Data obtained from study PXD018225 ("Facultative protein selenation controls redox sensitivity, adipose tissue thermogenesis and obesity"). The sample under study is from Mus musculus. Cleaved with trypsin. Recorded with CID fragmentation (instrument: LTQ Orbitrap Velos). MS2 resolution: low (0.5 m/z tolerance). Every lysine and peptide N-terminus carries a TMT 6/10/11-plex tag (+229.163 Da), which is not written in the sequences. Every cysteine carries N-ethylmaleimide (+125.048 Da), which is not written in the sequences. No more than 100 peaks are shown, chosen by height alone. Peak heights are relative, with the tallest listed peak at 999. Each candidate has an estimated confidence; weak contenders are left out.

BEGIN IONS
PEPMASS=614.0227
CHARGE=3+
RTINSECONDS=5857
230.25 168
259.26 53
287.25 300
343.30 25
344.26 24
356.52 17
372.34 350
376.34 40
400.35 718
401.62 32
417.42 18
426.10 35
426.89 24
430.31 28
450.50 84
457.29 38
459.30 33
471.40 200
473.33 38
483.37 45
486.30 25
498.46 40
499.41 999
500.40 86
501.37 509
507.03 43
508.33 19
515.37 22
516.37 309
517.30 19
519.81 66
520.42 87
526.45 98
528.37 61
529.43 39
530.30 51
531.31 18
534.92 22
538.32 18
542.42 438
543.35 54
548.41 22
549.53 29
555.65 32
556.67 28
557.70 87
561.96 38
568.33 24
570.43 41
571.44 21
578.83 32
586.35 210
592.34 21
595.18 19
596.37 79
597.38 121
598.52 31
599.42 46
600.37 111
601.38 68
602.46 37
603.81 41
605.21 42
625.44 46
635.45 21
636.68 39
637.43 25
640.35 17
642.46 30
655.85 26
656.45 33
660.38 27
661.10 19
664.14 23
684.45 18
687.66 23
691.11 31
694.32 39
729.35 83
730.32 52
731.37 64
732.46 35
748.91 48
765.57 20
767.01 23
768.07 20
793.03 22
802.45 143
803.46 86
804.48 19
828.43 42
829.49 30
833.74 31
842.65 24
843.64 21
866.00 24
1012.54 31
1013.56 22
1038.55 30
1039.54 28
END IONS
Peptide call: LGSIMAPLVQAAFHR (0.99)
Elemental formula: C81[13C]4H139N22[15N]O20S
Monoisotopic mass: 1839.0392 Da
Mass error: +3.8 ppm
Backbone bonds with an ion: 10 of 14
Protein match: A disintegrin and metalloproteinase with thrombospondin motifs 2 (Adamts2, Q8C9W3)
Protein positions: 432-446
Organism: Mus musculus
Neutral mass: 1839.046 Da
Residues whose order the peaks leave open: S3-I4, Q10-A11, F13-R15
Annotated peaks:
y3 2+	230.25
b1	343.30
a2	372.34
b2	400.35
b7 2+	450.50
y8 2+	471.40
y9 2+	519.81
y4	530.30
y4 isotope	531.31
b4	600.37
y6	729.35
b5	731.37
b5 isotope	732.46
b6	802.45
b6 isotope	803.46
y7	828.43
b8	1012.54
b8 isotope	1013.56
y9	1038.55